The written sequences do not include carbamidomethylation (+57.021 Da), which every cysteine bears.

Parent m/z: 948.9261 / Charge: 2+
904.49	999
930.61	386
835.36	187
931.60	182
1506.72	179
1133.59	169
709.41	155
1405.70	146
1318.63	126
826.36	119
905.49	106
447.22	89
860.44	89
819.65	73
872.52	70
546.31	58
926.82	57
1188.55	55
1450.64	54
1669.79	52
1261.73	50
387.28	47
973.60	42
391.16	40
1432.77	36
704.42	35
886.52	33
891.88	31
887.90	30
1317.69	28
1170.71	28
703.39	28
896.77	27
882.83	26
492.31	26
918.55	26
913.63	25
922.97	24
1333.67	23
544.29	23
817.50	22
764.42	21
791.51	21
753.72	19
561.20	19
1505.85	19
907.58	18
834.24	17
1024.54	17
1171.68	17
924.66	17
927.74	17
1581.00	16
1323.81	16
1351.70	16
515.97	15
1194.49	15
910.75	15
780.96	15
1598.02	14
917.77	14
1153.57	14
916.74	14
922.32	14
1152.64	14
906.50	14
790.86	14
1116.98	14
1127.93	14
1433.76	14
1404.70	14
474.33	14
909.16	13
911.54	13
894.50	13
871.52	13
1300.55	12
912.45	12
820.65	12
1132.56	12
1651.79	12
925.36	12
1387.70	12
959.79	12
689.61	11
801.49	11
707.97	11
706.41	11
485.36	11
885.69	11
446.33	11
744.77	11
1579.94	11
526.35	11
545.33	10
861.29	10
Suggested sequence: NLYTSGQCTYYVFDR(+10) - 99%
Chemical formula: C78[13C]6H119N17[15N]4O27S
Precursor error: -0.6 ppm
Backbone bonds with an ion: 12 of 14
Protein's organism: Staphylococcus aureus
Fragment ions: {"b3": 391.16, "y3": 447.22, "b4": 492.31, "y4": 546.31, "y11^2": 703.39, "y5": 709.41, "b7": 764.42, "y13-H2O^2": 826.36, "y13^2": 835.36, "y6": 872.52, "y14^2": 891.88, "y7": 973.60, "y8": 1133.59, "b10": 1188.55, "y9": 1261.73, "y10": 1318.63, "b11-H2O": 1333.67, "y11": 1405.70, "b12-H2O": 1432.77, "b12-H2O 13C": 1433.76, "b12": 1450.64, "y12": 1506.72, "y13": 1669.79}

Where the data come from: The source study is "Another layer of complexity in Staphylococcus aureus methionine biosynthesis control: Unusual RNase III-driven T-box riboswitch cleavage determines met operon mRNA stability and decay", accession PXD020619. The specimen is from Staphylococcus aureus subsp. aureus str. Newman. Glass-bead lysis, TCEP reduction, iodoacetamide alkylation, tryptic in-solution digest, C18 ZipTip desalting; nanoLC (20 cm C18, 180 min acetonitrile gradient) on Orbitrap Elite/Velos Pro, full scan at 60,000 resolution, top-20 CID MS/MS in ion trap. Digestion enzyme: trypsin. Fragmentation | CID. Expect fragment mass errors of up to 0.5 m/z.